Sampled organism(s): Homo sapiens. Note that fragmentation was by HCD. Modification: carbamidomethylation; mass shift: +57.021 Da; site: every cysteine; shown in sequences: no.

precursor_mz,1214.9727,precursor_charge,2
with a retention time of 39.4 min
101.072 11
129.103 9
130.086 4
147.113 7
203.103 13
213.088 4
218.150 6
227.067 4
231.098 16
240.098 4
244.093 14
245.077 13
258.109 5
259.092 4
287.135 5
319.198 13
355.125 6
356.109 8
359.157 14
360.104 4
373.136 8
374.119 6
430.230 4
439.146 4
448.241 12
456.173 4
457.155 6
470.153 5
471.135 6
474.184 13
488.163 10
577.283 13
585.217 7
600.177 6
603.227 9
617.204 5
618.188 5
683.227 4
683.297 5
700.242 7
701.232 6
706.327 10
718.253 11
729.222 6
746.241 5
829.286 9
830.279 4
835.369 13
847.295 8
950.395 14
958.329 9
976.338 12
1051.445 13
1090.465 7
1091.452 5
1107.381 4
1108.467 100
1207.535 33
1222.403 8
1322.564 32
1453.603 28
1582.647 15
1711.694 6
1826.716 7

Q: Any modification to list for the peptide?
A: No modifications to list.

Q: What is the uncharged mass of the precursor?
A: The value is 2427.931 Da, the product of (m/z − 1.00728) and 2.

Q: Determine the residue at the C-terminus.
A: Lysine, written K.

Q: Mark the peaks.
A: {"147.113": "y1 +K", "218.150": "y2 +A", "319.198": "y3 +T", "448.241": "y4 +E", "577.283": "y5 +E", "706.327": "y6 +E", "835.369": "y7 +E", "950.395": "y8 +D", "1051.445": "y9 +T", "1108.467": "y10 +G", "1207.535": "y11 +V", "1322.564": "y12 +D", "1453.603": "y13 +M", "1582.647": "y14 +E", "1711.694": "y15 +E", "1826.716": "y16 +D", "231.098": "b2 +TE", "359.157": "b3 +Q", "474.184": "b4 +D", "603.227": "b5 +E", "718.253": "b6 +D", "847.295": "b7 +E", "976.338": "b8 +E", "1107.381": "b9 +M", "1222.403": "b10 +D", "129.103": "y1-H2O", "130.086": "y1-NH3", "430.230": "y4-H2O", "1090.465": "y10-H2O", "213.088": "b2-H2O", "456.173": "b4-H2O", "457.155": "b4-NH3", "585.217": "b5-H2O", "700.242": "b6-H2O", "701.232": "b6-NH3", "829.286": "b7-H2O", "958.329": "b8-H2O", "203.103": "a2", "227.067": "internal DE-H2O", "240.098": "internal EQ-H2O", "244.093": "internal QD", "245.077": "internal DE", "258.109": "internal EQ", "259.092": "internal EE", "355.125": "internal EQD-H2O", "356.109": "internal EDE-H2O", "360.104": "internal DED", "373.136": "internal EQD", "374.119": "internal EDE", "488.163": "internal QDED", "101.072": "immonium Q"}

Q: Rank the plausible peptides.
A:
1. TEQDEDEEMDVGTDEEEETAK (0.99)

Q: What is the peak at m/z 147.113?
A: At m/z 147.113 the ion is y1, which denotes the last residue (K), charge 1+.

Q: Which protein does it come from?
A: Endoplasmin (HSP90B1, P14625), residues 774 to 794.

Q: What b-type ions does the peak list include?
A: b2, b3, b4, b5, b6, b7, b8, b9 and b10.

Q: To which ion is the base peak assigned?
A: Ion y10 is the peak at m/z 1108.467: the last 10 residues (GTDEEEETAK), charge 1+.